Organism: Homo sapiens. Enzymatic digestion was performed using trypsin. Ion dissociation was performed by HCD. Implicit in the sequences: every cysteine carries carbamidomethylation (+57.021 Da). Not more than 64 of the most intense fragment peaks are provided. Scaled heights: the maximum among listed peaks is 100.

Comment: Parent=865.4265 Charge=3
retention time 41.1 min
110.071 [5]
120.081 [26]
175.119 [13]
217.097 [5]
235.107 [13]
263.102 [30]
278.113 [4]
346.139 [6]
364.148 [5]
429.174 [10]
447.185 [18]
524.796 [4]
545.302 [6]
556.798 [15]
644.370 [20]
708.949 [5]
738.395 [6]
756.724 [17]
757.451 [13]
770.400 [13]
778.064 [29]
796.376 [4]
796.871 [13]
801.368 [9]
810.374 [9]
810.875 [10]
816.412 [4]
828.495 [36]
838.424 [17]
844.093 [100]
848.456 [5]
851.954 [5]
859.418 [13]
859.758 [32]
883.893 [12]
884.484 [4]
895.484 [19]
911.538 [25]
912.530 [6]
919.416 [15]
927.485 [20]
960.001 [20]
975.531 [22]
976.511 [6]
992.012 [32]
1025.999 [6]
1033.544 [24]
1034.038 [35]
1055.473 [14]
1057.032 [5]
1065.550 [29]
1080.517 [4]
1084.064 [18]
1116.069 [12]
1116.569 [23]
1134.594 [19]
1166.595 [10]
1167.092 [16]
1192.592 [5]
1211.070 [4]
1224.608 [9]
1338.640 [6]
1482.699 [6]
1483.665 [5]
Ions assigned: 175.119 [y1 +R], 545.302 [y4 +QLE], 644.370 [y5 +V], 757.451 [y6 +L], 828.495 [y7 +A], 975.531 [y8 +M(ox)], 556.798 [y9 2+ +H], 770.400 [y13 2+], 848.456 [y14 2+ +R], 927.485 [y16 2+ +SA], 992.012 [y17 2+ +E], 1065.550 [y18 2+ +F], 1116.069 [y19 2+ +T], 1166.595 [y20 2+ +T], 778.064 [y20 3+], 263.102 [b2 +FD], 364.148 [b3 +T], 1055.473 [b9], 1482.699 [b13], 810.374 [b14 2+ +H], 883.893 [b15 2+ +M(ox)], 919.416 [b16 2+ +A], 524.796 [y9-CH4SO 2+], 895.484 [y16-CH4SO 2+], 960.001 [y17-CH4SO 2+], 1033.544 [y18-CH4SO 2+], 1057.032 [y18-NH3 2+], 1084.064 [y19-CH4SO 2+], 1134.594 [y20-CH4SO 2+], 346.139 [b3-H2O], 447.185 [b4-H2O], 801.368 [b14-H2O 2+], 1080.517 [b19-H2O 2+], 235.107 [a2], 844.093 [prec-CH4SO 3+], 859.418 [prec-H2O 3+], 859.758 [prec-NH3 3+], 110.071 [imm H], 120.081 [imm F], 810.875 [b14 2+ isotope], 1034.038 [y18-CH4SO 2+ isotope], 1116.569 [y19 2+ isotope], 1167.092 [y20 2+ isotope]
Rank 1: FDTTFESARPTQTHM(ox)ALVQLER 99%
PTMs: oxidation on M15; Intensity explained: 83%; Bond coverage: 14 of 21; From protein: NAD-dependent protein deacylase sirtuin-6 (SIRT6, Q8N6T7); Observed mass: 2593.258 Da; Stretches of unproven order: F1-D2, S7-A8, P10-T13, Q19-E21